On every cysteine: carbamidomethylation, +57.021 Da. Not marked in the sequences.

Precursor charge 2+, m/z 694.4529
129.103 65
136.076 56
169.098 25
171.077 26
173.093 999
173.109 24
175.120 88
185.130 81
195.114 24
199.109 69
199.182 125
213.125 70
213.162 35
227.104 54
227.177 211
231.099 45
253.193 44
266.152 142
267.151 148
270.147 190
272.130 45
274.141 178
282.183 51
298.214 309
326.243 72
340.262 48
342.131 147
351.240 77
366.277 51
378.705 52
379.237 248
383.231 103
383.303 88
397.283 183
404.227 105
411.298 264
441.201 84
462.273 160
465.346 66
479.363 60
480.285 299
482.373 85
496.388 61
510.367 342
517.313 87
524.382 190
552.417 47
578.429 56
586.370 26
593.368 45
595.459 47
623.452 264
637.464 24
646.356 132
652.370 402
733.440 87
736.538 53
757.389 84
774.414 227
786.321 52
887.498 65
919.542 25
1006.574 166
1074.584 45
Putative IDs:
1. LLALLVIPPAITPG	99%
PTMs: none
Elemental formula: C68H118N14O16
Mass error: +4.5 ppm
Matched intensity: 55%
Bonds covered: 8 of 13
Source protein: Chitinase domain-containing protein 1 (CHID1, Q9BWS9)
Location: 221-234
Taxon: Homo sapiens
Stretches of unproven order: P8-I11, P13-G14
Peak assignments: {"y(2)": 173.093, "y(3)": 274.141, "y(7)": 652.370, "b(2)": 227.177, "b(3)": 298.214, "b(4)": 411.298, "b(5)": 524.382, "b(6)": 623.452, "b(7)": 736.538, "a(2)": 199.182, "a(4)": 383.303, "a(5)": 496.388, "a(6)": 595.459, "internal PPA": 266.152, "internal PAI": 282.183, "internal LLV": 326.243, "internal IPPA": 379.237, "internal PAIT": 383.231, "internal ALLV": 397.283, "internal PPAIT": 480.285}

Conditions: Species: Homo sapiens. The sample: material: lens fiber cells; extract: urea-insoluble fraction. Enzyme used for proteolysis: trypsin. Acquisition details: instrument Q Exactive, fragmentation HCD.